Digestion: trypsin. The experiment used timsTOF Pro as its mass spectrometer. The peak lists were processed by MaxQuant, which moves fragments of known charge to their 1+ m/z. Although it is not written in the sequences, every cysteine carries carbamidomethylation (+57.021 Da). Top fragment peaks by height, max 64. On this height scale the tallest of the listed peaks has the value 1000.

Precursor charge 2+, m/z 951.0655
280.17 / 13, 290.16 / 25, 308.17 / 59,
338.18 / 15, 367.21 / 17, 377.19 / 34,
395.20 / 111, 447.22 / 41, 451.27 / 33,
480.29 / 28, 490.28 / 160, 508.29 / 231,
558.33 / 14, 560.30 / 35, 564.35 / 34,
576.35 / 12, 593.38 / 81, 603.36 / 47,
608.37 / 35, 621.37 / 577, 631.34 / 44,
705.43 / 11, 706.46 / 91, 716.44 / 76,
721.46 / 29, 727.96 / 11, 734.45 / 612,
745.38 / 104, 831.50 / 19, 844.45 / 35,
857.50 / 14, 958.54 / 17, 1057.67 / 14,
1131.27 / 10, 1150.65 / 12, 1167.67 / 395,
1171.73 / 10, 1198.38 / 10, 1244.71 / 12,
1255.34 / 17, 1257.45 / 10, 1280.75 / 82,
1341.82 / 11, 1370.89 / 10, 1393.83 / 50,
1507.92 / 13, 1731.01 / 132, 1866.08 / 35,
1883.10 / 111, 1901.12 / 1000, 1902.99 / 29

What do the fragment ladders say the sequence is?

The precursor at m/z 951.0655, charge 2+, has a neutral mass of 1900.116 Da.

Start at 19.018 (water plus a proton) and follow the y series from the C-terminus:
y ion 447.22: +428.20 = a stretch that the mass alone does not identify
y ion 560.30: +113.08 = L/I
y ion 631.34: +71.04 = A
y ion 745.38: +114.04 = N
y ion 844.45: +99.07 = V
y ion 1167.67: +323.22 = a stretch that the mass alone does not identify
y ion 1280.75: +113.08 = L/I
y ion 1393.83: +113.08 = L/I
y ion 1731.01: +337.18 = a stretch that the mass alone does not identify
Going from the last y ion to the whole peptide (MH+): 170.11 = a gap consistent with A + V, or G + L/I

b series, N-terminal residue first, counted from a proton (1.007):
b ion 308.17: +307.16 = a stretch that the mass alone does not identify
b ion 395.20: +87.03 = S
b ion 508.29: +113.09 = L/I
b ion 621.37: +113.08 = L/I
b ion 734.45: +113.08 = L/I
b ion 831.50: +97.05 = P
b ion 1057.67: +226.17 = maybe L/I + L/I
b ion 1341.82: +284.15 = a gap consistent with Q + R

The complement of y 1731.01 lies 137.05 from b 308.17: H

Putting the steps together: <170.11>HSLLLP<226.17>VNAL<428.20>. This is not a full sequence. Mass does not tell L from I, so L stands for either.

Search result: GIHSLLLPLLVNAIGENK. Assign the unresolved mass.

Gap 170.11 -> GI (170.106)
Gap 226.17 -> LL (226.168)
Gap 428.20 -> GENK (428.202)
Whole peptide: calculated 1900.115 Da, measured 1900.116.

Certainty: 0.99
Identified fragments: 280.17: a3, 290.16: b3-H2O, 308.17: b3, 338.18: int(IHS), 367.21: a4, 377.19: b4-H2O, 395.20: b4, 447.22: y4, 451.27: int(IHSL), 480.29: a5, 490.28: b5-H2O, 508.29: b5, 560.30: y5, 593.38: a6, 603.36: b6-H2O, 608.37: int(PLLVNA), 621.37: b6, 631.34: y6, 706.46: a7, 716.44: b7-H2O, 727.96: b14++, 734.45: b7, 745.38: y7, 831.50: b8, 844.45: y8, 857.50: y16-NH3++, 1057.67: b10, 1150.65: y11-NH3, 1167.67: y11, 1280.75: y12, 1341.82: b13, 1393.83: y13, 1731.01: y16, 1901.12: precursor